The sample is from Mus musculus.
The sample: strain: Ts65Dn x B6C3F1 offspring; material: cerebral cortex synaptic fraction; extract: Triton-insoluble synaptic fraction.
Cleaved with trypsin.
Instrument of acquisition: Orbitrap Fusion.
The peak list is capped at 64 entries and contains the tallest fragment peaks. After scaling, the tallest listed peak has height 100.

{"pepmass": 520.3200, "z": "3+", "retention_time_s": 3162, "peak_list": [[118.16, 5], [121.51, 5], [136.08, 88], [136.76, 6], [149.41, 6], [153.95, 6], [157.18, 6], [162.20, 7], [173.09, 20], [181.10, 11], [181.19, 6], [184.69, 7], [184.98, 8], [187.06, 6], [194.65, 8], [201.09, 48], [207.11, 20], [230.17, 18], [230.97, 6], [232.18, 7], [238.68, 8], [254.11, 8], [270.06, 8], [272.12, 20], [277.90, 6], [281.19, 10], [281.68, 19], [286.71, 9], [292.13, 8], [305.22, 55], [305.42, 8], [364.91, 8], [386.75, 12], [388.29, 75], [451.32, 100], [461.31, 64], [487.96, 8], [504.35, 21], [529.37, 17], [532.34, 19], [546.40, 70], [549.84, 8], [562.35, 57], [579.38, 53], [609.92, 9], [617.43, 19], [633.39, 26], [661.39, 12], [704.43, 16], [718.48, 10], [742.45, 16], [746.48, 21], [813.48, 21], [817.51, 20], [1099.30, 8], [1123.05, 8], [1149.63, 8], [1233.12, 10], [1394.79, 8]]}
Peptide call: LK(tmtpro)AEAYQK(tmtpro)
P(correct): 0.99
Formula: C59[13C]14H121N13[15N]4O19
Error: +0.4 ppm
Matched intensity: 62%
Source protein: Flotillin-2 (Flot2, Q60634)
Organism: Mus musculus
Annotated peaks:
136.08 → imm. Y
173.09 → internal-AE-CO
201.09 → internal-AE
254.11 → internal-AEA-H2O
272.12 → internal-AEA
281.68 → y2-NH3++
292.13 → internal-YQ
305.22 → whole tag
451.32 → y1+
504.35 → internal-K(tmtpro)A
529.37 → b2-NH3+
546.40 → b2+
562.35 → y2-NH3+
579.38 → y2+
617.43 → b3+
633.39 → internal-K(tmtpro)AE
704.43 → internal-K(tmtpro)AEA
718.48 → a4+
742.45 → y3+
746.48 → b4+
813.48 → y4+
817.51 → b5+